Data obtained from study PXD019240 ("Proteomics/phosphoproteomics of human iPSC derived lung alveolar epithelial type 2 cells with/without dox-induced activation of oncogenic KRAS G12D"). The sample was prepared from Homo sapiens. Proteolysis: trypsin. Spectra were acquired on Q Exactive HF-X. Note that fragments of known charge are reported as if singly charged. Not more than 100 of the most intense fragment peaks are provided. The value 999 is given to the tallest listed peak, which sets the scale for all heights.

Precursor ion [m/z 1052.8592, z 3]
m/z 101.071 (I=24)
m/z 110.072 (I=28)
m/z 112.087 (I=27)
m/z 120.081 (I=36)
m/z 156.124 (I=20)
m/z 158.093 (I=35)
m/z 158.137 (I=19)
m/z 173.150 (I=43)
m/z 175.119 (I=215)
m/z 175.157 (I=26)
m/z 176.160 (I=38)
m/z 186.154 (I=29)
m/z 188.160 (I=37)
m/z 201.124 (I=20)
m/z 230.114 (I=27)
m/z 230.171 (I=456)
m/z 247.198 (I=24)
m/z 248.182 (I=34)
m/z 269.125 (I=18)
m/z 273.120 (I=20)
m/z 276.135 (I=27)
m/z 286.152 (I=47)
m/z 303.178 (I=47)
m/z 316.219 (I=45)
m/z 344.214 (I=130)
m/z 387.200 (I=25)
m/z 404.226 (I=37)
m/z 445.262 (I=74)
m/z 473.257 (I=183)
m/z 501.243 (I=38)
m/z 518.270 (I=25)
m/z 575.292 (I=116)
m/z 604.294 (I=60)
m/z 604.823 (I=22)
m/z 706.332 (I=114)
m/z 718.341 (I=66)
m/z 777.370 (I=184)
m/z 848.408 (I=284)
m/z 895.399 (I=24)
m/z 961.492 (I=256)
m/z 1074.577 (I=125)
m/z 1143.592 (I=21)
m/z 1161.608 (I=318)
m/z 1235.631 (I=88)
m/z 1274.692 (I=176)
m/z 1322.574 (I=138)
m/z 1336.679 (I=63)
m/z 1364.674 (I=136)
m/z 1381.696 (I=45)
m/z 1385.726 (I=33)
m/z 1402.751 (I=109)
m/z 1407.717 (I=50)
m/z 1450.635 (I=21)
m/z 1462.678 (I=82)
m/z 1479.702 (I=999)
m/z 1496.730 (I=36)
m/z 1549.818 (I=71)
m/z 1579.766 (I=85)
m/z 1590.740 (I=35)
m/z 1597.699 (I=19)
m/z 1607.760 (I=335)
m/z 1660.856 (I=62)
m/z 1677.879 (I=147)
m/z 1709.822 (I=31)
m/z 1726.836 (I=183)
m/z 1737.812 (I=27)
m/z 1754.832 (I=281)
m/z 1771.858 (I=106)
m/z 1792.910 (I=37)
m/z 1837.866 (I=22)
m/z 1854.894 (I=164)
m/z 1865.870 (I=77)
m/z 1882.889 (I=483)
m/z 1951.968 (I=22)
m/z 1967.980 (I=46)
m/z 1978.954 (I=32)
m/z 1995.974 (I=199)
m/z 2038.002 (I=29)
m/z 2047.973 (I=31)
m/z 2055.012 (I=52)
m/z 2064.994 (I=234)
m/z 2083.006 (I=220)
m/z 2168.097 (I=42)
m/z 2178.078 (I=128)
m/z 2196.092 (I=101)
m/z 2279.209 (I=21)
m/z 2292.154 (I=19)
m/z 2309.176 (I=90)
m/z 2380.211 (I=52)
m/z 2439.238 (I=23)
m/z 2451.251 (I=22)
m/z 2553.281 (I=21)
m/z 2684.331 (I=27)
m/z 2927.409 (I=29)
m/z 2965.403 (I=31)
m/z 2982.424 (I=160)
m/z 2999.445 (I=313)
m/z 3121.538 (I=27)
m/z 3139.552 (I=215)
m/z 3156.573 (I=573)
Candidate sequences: {"[+229.1629]-NEMNC[+57.0215]K[+229.1629]EDQFQLSLLAAMGNTQR": 0.99}
Calculated monoisotopic mass: 3155.5568 Da; Matched intensity: 84%; Protein: Coatomer subunit beta (COPB1, P53618); Taxon: Homo sapiens; Precursor neutral mass: 3155.556 Da; Order taken from the database: none
Peak annotations:
101.071  imm(Q)
112.087  imm(R-NH3)
120.081  imm(F)
158.093  y1-NH3
175.119  y1
201.124  internal LS
230.114  internal TQ
230.171  cleaved tag
273.120  internal GNT
276.135  internal QF
286.152  y2-NH3
303.178  y2
316.219  a1
344.214  b1
387.200  y3-NH3
404.226  y3
445.262  a2
473.257  b2
501.243  y4-NH3
518.270  y4
575.292  y5
604.294  b3
706.332  y6
718.341  b4
777.370  y7
848.408  y8
961.492  y9
1074.577  y10
1143.592  y11-H2O
1161.608  y11
1235.631  b6
1274.692  y12
1336.679  a7
1364.674  b7
1385.726  y13-NH3
1402.751  y13
1462.678  b8-NH3
1479.702  b8
1549.818  y14
1579.766  a9
1590.740  b9-NH3
1607.760  b9
1660.856  y15-NH3
1677.879  y15
1726.836  a10
1737.812  b10-NH3
1754.832  b10
1792.910  y16
1854.894  a11
1865.870  b11-NH3
1882.889  b11
1967.980  a12
1978.954  b12-NH3
1995.974  b12
2055.012  a13
2064.994  b13-H2O
2083.006  b13
2168.097  a14
2178.078  b14-H2O
2196.092  b14
2279.209  y18
2292.154  b15-NH3
2309.176  b15
2380.211  b16
2439.238  y19
2451.251  b17
2553.281  y20
2684.331  y21
3156.573  precursor